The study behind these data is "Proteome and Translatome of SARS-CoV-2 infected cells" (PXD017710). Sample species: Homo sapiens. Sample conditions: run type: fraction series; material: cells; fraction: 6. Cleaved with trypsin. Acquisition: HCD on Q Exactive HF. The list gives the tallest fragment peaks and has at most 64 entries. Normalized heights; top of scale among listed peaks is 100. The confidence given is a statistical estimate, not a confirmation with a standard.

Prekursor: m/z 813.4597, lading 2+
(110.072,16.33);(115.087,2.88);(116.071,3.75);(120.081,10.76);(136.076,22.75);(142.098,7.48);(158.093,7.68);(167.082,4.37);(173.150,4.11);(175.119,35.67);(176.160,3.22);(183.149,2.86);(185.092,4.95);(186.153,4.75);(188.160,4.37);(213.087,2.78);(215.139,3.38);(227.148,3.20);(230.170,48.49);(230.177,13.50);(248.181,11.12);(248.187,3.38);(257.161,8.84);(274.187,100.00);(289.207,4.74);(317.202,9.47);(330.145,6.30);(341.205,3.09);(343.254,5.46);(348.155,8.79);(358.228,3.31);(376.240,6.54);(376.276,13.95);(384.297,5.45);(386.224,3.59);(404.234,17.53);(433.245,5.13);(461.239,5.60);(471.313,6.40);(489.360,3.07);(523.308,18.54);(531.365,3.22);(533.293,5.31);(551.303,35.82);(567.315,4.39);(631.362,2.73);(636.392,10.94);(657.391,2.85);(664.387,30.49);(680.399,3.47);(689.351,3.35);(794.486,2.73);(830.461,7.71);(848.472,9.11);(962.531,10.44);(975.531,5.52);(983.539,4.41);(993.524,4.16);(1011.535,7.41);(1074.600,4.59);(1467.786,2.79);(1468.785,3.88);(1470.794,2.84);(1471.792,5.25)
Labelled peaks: 120.08 imm. F | 136.08 imm. Y | 158.09 y1-NH3 | 167.08 internal-PS-H2O | 175.12 y1 | 185.09 internal-PS | 230.17 cleaved tag | 257.16 y2-NH3 | 274.19 y2 | 289.21 a1 | 317.20 b1 | 330.15 internal-PSY-H2O | 348.16 internal-PSY | 376.24 a2 | 386.22 b2-H2O | 404.23 b2 | 433.25 y7(2+) | 461.24 internal-LPSY | 523.31 a3 | 533.29 b3-H2O | 551.30 b3 | 636.39 a4 | 664.39 b4 | 689.35 internal-PSYIID | 830.46 b6-H2O | 848.47 b6 | 962.53 y8 | 983.54 a7 | 993.52 b7-H2O | 1011.54 b7
Match: [TMT6plex]-SSFLPSYIIDVR - very high, 99%
Mods: a TMT 6/10/11-plex tag on the N-terminus
Calculated mass: 1624.9027 Da
Precursor error: +1.3 ppm
Intensity explained: 73%
Bond coverage: 9 of 11